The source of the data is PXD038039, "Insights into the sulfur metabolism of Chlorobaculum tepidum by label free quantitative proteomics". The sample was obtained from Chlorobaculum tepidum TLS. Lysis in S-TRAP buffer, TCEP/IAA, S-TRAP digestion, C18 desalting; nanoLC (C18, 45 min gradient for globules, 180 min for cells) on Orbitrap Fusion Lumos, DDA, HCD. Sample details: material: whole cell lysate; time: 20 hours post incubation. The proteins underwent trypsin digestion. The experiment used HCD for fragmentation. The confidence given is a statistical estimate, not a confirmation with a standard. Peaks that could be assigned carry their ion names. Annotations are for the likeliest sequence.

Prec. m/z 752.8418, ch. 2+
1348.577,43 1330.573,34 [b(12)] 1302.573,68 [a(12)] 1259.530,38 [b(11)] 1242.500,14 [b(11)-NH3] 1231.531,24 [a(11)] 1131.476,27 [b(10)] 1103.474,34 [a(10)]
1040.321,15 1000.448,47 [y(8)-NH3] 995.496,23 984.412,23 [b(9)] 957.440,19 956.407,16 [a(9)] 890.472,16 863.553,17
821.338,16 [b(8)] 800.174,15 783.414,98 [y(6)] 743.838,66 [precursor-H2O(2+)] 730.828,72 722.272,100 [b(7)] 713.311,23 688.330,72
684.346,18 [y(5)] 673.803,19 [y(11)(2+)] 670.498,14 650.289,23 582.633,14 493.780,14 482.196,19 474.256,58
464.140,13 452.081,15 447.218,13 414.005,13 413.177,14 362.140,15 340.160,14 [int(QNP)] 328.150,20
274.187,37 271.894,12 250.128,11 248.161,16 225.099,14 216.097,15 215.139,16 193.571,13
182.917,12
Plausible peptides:
#1 GTSQNPDVYFQAR, carrying a sodium ion in place of a proton (+21.982 Da) at an undetermined site (prob. 90%)